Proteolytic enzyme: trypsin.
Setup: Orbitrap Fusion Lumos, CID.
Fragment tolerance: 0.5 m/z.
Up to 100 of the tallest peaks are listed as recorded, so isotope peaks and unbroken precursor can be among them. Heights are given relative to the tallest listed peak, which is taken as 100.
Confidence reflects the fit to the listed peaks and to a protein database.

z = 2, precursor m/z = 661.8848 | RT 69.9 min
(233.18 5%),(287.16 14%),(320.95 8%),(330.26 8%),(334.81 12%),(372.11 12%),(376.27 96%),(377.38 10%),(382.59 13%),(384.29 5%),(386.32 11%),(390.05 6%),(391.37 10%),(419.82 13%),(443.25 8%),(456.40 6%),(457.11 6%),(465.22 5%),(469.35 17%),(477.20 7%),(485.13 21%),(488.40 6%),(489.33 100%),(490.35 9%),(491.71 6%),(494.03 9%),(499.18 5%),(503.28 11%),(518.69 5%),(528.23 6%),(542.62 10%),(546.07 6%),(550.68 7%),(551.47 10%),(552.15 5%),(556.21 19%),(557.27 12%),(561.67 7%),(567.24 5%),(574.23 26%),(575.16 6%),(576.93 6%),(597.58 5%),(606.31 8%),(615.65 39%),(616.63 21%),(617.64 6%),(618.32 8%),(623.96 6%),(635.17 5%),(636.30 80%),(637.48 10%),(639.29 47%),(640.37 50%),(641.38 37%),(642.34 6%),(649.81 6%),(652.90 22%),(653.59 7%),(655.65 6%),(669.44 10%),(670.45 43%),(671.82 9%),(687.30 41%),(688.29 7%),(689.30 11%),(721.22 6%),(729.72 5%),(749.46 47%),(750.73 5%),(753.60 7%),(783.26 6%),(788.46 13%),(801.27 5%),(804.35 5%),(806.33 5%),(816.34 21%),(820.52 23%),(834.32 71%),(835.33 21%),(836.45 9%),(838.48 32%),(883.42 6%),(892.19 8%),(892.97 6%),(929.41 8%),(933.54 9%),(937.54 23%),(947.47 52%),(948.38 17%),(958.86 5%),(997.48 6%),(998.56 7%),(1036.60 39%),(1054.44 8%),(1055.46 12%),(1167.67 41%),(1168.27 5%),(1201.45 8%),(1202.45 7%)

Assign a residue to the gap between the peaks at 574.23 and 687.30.
Peak-to-peak difference 113.07; matches leucine or isoleucine (L/I), residue mass 113.08.

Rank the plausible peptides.
EEMLALFLK[+229.1629] [99%]

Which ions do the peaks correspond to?
376.27 y1+, 489.33 y2+, 636.30 y3+, 749.46 y4+, 820.52 y5+, 933.54 y6+, 390.05 b3+, 503.28 b4+, 574.23 b5+, 687.30 b6+, 834.32 b7+, 947.47 b8+, 618.32 y3-H2O+, 372.11 b3-H2O+, 485.13 b4-H2O+, 556.21 b5-H2O+, 816.34 b7-H2O+, 929.41 b8-H2O+, 652.90 precursor-H2O++, 377.38 y1+ M+1, 490.35 y2+ M+1, 575.16 b5+ M+1, 637.48 y3+ M+1, 688.29 b6+ M+1, 835.33 b7+ M+1, 948.38 b8+ M+1